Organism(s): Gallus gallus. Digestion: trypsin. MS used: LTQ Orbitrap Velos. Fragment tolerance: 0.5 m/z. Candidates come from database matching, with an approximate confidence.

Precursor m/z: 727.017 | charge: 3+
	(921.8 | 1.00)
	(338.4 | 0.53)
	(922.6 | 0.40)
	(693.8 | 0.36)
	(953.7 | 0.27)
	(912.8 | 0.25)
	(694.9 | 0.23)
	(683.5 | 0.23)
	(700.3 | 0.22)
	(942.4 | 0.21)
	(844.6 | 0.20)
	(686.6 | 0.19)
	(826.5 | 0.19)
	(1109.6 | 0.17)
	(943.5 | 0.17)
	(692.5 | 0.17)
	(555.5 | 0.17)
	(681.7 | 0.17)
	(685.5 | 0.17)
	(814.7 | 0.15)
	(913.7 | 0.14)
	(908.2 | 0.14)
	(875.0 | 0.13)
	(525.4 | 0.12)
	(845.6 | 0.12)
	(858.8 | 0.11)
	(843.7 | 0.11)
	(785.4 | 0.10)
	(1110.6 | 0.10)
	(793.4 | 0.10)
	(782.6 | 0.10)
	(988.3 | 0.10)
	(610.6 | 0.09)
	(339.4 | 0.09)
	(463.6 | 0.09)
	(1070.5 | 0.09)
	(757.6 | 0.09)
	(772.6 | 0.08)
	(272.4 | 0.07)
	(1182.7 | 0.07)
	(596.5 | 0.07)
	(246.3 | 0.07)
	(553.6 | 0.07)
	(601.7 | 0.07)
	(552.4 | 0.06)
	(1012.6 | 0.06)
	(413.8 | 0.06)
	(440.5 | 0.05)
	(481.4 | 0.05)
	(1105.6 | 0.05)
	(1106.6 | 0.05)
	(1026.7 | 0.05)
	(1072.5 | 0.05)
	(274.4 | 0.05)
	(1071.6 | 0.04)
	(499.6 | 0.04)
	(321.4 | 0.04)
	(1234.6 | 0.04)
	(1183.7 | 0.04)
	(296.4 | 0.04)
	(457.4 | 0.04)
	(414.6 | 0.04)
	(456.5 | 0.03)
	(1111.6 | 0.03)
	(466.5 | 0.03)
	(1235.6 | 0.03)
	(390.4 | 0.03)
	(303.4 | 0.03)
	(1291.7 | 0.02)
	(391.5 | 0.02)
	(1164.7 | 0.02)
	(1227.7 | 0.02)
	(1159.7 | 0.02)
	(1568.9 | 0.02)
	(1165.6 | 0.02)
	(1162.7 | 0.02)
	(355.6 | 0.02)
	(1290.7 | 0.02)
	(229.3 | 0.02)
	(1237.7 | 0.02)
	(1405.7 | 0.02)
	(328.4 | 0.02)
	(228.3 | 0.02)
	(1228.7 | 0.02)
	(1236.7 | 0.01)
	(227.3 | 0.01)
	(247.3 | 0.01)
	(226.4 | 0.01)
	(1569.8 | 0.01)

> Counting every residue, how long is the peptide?
Length: 17 residues.

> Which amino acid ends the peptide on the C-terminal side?
Arginine (R)

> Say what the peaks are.
338.4 -> y2; 782.6 -> y6; 456.5 -> y7^2; 1012.6 -> y8; 1109.6 -> y9; 555.5 -> y9^2; 1237.7 -> y10; 814.7 -> y13^2; 953.7 -> y15^2; 552.4 -> b4; 942.4 -> b7; 1070.5 -> b8; 921.8 -> b15^2; 826.5 -> b6-17; 246.3 -> a2; 912.8 -> b15-18^2 or b15-17^2; 1071.6 -> b8 13C; 1110.6 -> y9 13C

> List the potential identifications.
C(cam)IYDKYVKPTEEVTDYR [secure, 99%]

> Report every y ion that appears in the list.
y2, y6, y7, y8, y9, y10, y13 and y15.

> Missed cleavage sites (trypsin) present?
1 left uncut: after K5.

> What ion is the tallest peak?
The peak at m/z 921.8 belongs to b15^2, i.e. the first 15 residues (CIYDKYVKPTEEVTD), charge 2+.

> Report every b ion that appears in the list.
b4, b7, b8 and b15.